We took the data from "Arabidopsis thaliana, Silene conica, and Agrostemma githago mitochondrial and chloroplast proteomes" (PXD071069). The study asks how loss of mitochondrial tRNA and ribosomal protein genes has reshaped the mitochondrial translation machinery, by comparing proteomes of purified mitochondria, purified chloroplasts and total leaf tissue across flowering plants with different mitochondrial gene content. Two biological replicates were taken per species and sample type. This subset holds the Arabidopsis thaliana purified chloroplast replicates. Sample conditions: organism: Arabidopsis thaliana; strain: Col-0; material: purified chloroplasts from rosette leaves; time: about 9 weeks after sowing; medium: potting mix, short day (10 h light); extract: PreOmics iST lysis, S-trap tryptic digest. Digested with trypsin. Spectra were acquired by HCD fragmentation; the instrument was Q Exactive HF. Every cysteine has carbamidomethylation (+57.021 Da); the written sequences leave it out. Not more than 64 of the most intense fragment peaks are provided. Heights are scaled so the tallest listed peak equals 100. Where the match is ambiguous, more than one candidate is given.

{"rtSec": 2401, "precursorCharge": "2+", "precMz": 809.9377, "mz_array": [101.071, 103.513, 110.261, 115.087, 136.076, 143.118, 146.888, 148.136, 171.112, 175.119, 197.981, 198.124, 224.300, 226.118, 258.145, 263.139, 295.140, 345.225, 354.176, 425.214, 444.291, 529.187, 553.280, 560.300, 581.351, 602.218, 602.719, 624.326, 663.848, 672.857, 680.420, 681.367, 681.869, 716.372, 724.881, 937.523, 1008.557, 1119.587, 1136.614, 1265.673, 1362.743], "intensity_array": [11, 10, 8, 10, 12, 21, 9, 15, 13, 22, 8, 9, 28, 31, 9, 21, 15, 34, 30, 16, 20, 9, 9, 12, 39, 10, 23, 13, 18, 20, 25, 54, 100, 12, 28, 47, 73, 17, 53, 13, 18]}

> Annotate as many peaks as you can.
175.12 y1 | 345.23 y3 | 444.29 y4 | 581.35 y5 | 680.42 y6 | 937.52 y8 | 1008.56 y9 | 1136.61 y10 | 681.37 y12(2+) | 724.88 y13(2+) | 171.11 b2 | 258.15 b3 | 1119.59 y10-NH3 | 560.30 y10-NH3(2+) | 624.33 y11-NH3(2+) | 672.86 y12-NH3(2+) | 716.37 y13-NH3(2+) | 143.12 a2 | 198.12 internal PQ-CO | 226.12 internal PQ | 354.18 internal PQQ | 425.21 internal PQQA | 101.07 imm Q

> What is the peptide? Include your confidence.
VASPQQAQEVHVAVR
Estimated confidence: very strong
Other candidates: none found